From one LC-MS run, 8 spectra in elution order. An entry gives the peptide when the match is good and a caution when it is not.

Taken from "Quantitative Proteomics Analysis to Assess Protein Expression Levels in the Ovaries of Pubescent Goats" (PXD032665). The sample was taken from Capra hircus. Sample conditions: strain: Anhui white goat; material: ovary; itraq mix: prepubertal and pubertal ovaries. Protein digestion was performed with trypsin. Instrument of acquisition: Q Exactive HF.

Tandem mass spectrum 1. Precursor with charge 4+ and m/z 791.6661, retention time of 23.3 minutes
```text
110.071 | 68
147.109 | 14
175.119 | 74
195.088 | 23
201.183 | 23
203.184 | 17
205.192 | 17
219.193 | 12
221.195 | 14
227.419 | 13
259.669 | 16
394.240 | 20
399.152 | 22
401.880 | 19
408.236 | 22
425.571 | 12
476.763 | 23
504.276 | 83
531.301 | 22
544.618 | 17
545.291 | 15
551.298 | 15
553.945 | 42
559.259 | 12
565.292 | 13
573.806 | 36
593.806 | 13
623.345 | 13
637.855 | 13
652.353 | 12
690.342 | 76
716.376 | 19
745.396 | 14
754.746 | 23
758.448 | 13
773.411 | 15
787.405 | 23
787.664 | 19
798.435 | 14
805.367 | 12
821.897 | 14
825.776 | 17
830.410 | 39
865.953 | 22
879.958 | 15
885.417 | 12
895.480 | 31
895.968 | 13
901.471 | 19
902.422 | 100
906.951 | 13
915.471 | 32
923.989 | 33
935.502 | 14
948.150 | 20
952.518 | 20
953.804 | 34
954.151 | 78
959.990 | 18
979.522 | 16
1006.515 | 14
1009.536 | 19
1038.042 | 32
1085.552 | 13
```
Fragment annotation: 175.119 = y1, 504.276 = y4, 690.342 = y6, 805.367 = y7, 902.422 = y8, 408.236 = b5 2+, 952.518 = b6, 476.763 = b6 2+, 1009.536 = b7, 573.806 = b8 2+, 401.880 = b9 3+, 716.376 = b11 2+, 830.410 = b14 2+, 553.945 = b14 3+, 879.958 = b15 2+, 915.471 = b16 2+, 754.746 = b17 3+, 954.151 = b23 3+, 798.435 = b5-NH3, 935.502 = b6-NH3, 565.292 = b8-NH3 2+, 593.806 = b9-NH3 2+, 821.897 = b14-NH3 2+, 906.951 = b16-NH3 2+, 787.405 = prec-NH3 4+, 195.088 = internal-HG, 399.152 = internal-PDAD, 110.071 = imm(H)
Peptide: [iTRAQ8plex]-ARAPDHGHGVEGGNVAK[iTRAQ8plex]PDADVTER
Confidence in the match: confident
Also possible: none in contention
Matched intensity: 60%
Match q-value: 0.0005

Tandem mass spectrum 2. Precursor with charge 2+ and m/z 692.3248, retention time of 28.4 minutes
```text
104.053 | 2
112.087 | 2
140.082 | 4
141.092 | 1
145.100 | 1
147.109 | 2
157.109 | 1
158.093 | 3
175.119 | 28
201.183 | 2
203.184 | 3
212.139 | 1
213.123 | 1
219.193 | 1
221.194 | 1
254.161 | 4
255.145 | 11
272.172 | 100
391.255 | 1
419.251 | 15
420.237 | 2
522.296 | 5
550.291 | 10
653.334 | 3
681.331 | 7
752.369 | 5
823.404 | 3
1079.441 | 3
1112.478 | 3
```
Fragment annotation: 175.119 = y1, 272.172 = y2, 419.251 = b1, 550.291 = b2, 681.331 = b3, 752.369 = b4, 823.404 = b5, 1112.478 = b7, 158.093 = y1-NH3, 254.161 = y2-H2O, 255.145 = y2-NH3, 391.255 = a1, 522.296 = a2, 653.334 = a3, 104.053 = imm(M), 112.087 = imm(R-NH3)
Peptide: [iTRAQ8plex]-NMMAAC[Propionamide]DPR
Confidence in the match: likely
Also possible: none in contention

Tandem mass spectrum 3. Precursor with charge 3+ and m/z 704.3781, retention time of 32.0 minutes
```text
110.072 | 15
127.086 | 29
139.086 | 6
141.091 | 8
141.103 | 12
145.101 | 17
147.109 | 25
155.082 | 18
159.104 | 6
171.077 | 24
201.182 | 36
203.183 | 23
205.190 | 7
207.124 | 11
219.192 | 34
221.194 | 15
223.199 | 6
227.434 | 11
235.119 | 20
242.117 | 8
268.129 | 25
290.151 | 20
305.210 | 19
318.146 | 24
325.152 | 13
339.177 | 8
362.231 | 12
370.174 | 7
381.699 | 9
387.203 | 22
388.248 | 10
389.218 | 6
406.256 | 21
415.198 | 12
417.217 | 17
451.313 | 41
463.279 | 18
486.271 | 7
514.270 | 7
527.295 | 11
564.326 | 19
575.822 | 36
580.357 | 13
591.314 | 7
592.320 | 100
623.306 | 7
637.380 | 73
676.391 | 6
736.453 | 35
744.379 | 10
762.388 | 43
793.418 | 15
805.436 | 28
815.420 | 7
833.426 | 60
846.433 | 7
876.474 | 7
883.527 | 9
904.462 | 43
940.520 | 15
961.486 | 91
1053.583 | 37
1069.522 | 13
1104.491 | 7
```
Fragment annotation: 451.313 = y1, 580.357 = y2, 637.380 = y3, 736.453 = y4, 1053.583 = y7, 527.295 = y7 2+, 575.822 = y8 2+, 406.256 = b1, 463.279 = b2, 592.320 = b3, 762.388 = b5, 833.426 = b6, 904.462 = b7, 961.486 = b8, 744.379 = b5-H2O, 815.420 = b6-H2O, 564.326 = a3, 805.436 = a6, 127.086 = internal-GP-CO, 155.082 = internal-GP, 171.077 = internal-P[Oxidation]G, 268.129 = internal-GPP[Oxidation], 415.198 = internal-PP[Oxidation]GF, 305.210 = cleaved tag
Peptide: [iTRAQ8plex]-TGEP[Oxidation]GAAGPP[Oxidation]GFVGEK[iTRAQ8plex]
Confidence in the match: likely
Also possible: none in contention

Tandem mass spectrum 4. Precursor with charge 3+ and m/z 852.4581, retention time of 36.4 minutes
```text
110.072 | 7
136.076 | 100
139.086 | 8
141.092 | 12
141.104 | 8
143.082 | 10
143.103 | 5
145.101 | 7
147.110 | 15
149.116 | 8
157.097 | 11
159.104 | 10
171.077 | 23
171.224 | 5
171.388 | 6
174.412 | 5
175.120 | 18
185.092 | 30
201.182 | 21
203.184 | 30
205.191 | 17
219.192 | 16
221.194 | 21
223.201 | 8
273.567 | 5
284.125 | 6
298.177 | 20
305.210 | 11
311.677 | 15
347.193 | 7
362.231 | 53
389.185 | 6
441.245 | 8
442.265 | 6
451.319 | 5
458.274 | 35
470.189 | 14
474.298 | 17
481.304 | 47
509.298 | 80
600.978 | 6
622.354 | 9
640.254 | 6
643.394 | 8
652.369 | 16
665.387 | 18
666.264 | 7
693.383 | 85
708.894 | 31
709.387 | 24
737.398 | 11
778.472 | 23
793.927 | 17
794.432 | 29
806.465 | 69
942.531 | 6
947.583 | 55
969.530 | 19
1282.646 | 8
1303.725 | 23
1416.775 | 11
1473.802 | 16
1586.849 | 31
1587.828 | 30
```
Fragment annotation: 175.120 = y1, 458.274 = y4, 947.583 = y6, 474.298 = y6 2+, 1303.725 = y10, 652.369 = y10 2+, 1416.775 = y11, 708.894 = y11 2+, 1473.802 = y12, 737.398 = y12 2+, 1586.849 = y13, 793.927 = y13 2+, 362.231 = b1, 509.298 = b2, 622.354 = b3, 693.383 = b4, 806.465 = b5, 969.530 = b6, 441.245 = y4-NH3, 481.304 = a2, 778.472 = a5, 143.082 = internal-P[Oxidation]G-CO, 157.097 = internal-P[Oxidation]A-CO, 171.077 = internal-P[Oxidation]G, 185.092 = internal-P[Oxidation]A, 284.125 = internal-P[Oxidation]GP[Oxidation], 298.177 = internal-P[Oxidation]AL, 470.189 = internal-P[Oxidation]P[Oxidation]GAD, 136.076 = imm(Y), 305.210 = cleaved tag, 794.432 = y13 2+ isotope
Peptide: [iTRAQ8plex]-GFP[Oxidation]ALYP[Oxidation]GP[Oxidation]P[Oxidation]GADGK[iTRAQ8plex]P[Oxidation]GLR
Confidence in the match: likely
Also possible: none in contention

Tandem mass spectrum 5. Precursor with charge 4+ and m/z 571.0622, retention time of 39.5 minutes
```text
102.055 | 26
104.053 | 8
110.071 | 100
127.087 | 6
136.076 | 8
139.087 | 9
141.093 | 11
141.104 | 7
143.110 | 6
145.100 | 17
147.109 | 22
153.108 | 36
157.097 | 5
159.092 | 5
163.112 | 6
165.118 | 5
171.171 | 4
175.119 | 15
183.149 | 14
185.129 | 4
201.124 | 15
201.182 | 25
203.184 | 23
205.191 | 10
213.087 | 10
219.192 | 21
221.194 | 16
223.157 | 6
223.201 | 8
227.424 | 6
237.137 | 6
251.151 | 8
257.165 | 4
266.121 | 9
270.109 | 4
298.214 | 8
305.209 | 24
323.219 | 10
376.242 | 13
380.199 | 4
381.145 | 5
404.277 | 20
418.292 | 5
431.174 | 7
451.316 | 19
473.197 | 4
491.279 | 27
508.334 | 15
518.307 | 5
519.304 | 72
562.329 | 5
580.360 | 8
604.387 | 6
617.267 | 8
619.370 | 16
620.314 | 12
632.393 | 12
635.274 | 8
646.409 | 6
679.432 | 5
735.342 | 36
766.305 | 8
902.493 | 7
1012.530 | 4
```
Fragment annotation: 451.316 = y1, 508.334 = y2, 404.277 = b1, 519.304 = b2, 632.393 = b3, 1012.530 = b7, 619.370 = y3-H2O, 902.493 = y6-H2O, 604.387 = a3, 102.055 = imm(E), 110.071 = imm(H), 305.209 = cleaved tag
Peptide: [iTRAQ8plex]-VDIEGPD[Dehydrated]VHLEGPEGK[iTRAQ8plex]
Confidence in the match: unlikely
Also possible: [iTRAQ8plex]-VDIEGPDVHLEGPE[Dehydrated]GK[iTRAQ8plex] (unlikely); [iTRAQ8plex]-VDIE[Dehydrated]GPDVHLEGPEGK[iTRAQ8plex] (unlikely)

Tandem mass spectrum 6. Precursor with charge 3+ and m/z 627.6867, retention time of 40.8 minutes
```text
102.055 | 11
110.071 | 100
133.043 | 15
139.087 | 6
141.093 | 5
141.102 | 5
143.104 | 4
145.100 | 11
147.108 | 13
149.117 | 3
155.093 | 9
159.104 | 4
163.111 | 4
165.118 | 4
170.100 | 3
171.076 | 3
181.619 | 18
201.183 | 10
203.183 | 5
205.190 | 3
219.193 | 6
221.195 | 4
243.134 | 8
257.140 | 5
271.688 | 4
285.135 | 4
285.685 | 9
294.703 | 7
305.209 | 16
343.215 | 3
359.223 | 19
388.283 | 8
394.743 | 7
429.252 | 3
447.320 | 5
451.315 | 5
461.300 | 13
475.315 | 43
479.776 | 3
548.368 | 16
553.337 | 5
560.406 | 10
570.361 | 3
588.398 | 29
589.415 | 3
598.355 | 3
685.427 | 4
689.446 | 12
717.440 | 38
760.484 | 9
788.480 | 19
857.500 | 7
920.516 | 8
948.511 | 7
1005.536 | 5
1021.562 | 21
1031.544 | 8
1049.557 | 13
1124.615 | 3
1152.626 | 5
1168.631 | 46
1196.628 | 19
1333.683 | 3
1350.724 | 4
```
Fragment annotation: nothing assigned
Peptide: unidentified

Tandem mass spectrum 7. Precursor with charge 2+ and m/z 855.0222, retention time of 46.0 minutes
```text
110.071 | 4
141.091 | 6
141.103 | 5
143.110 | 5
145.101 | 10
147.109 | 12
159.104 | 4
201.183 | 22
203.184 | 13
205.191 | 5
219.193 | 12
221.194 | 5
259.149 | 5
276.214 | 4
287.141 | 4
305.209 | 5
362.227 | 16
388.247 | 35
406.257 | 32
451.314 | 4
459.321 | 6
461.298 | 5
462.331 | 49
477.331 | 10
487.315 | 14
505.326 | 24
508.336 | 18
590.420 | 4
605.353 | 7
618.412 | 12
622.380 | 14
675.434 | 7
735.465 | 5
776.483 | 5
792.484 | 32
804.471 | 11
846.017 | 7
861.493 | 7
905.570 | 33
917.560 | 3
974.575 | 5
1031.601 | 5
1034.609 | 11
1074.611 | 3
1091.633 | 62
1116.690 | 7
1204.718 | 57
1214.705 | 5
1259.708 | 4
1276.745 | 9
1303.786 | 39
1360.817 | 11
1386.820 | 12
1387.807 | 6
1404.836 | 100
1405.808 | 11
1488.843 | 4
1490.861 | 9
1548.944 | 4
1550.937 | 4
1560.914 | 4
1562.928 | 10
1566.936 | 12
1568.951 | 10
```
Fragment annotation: nothing assigned
Peptide: unknown

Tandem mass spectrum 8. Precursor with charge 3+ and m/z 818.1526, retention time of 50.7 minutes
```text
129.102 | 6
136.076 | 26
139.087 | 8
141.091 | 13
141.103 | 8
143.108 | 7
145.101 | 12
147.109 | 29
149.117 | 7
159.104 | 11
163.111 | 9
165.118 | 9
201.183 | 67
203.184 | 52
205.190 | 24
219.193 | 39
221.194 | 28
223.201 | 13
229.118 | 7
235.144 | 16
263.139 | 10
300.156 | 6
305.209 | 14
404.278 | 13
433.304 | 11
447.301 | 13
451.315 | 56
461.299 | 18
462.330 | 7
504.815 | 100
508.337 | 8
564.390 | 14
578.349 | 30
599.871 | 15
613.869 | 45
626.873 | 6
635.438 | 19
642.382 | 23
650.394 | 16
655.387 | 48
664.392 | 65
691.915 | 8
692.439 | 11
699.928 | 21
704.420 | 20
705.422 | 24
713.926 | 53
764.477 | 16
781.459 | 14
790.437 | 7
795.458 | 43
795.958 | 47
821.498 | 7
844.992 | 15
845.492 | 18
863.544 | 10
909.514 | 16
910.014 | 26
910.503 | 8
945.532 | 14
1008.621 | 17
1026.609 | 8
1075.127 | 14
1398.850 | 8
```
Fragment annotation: 451.315 = y1, 635.438 = y3, 764.477 = y4, 863.544 = y5, 1026.609 = y6, 404.278 = b1, 1008.621 = b3, 504.815 = b3 2+, 578.349 = b4 2+, 613.869 = b5 2+, 664.392 = b6 2+, 713.926 = b7 2+, 795.458 = b8 2+, 844.992 = b9 2+, 909.514 = b10 2+, 433.304 = y1-H2O, 655.387 = b6-H2O 2+, 229.118 = internal-VE, 235.144 = internal-VY-CO, 263.139 = internal-VY, 300.156 = internal-VEA, 136.076 = imm(Y), 305.209 = cleaved tag, 795.958 = b8 2+ isotope, 845.492 = b9 2+ isotope, 910.014 = b10 2+ isotope
Peptide: [iTRAQ8plex]-VK[iTRAQ8plex]D[Carbamidomethyl]FATVYVEAIK[iTRAQ8plex]
Confidence in the match: likely
Also possible: none in contention